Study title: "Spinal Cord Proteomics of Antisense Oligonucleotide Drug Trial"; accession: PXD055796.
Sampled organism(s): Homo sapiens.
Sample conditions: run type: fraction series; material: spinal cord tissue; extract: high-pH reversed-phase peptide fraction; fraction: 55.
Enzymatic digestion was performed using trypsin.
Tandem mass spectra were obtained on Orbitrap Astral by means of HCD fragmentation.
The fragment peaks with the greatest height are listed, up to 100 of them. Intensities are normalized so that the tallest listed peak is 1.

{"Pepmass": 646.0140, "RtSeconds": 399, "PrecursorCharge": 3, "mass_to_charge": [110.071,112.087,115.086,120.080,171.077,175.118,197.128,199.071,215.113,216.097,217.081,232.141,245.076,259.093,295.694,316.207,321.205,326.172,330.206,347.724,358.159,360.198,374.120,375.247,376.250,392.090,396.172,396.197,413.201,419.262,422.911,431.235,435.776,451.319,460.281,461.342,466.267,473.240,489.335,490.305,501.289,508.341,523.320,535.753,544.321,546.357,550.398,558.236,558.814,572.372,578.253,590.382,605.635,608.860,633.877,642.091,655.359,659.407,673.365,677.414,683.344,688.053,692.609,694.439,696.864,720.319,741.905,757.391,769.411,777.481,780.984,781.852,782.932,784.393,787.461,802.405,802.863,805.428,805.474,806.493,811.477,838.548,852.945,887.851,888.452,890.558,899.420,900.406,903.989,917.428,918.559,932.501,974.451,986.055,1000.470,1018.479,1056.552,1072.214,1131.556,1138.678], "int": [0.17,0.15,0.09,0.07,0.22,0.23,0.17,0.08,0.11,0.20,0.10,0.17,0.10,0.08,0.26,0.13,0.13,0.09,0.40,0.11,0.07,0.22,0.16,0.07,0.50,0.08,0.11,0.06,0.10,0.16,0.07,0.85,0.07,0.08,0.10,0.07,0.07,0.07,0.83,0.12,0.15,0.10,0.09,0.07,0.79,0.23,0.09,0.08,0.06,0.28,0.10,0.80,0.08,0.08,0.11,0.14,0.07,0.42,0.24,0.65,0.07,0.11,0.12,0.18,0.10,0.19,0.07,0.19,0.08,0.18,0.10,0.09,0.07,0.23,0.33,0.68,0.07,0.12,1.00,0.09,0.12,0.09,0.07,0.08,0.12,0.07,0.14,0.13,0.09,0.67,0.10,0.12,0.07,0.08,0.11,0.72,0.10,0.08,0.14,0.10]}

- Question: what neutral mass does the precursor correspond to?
  1935.020 Da, obtained as 3 × (m/z − 1.00728).

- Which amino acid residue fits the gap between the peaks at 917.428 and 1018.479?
  The separation is 101.051, consistent with threonine (T) at residue mass 101.048.

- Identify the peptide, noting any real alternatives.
  [TMTpro]-ALTSQLTDEELAQGR
P(correct): 0.99

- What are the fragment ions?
  immonium R-17 (112.087), y1 (175.118), internal TD-18 (199.071), y2-17 (215.113), internal SQ (216.097), internal TD (217.081), y2 (232.141), internal DE (245.076), internal EE (259.093), y3 (360.198), internal DEE (374.120), b1 (376.250), y4 (431.235), a2 (461.342), b2 (489.335), y5 (544.321), b3-18 (572.372), b3 (590.382), b4-18 (659.407), y6 (673.365), b4 (677.414), a5 (777.481), y7-18 (784.393), b5-18 (787.461), y7 (802.405), b5 (805.474), a6 (890.558), y8-18 (899.420), y8-17 (900.406), y8 (917.428), b6 (918.559), y9-18 (1000.470), y9 (1018.479), y10 (1131.556)

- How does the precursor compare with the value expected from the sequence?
  By calculation the m/z is 646.0151, which means an error of -1.7 ppm.

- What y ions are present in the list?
  y1, y2, y3, y4, y5, y6, y7, y8, y9 and y10.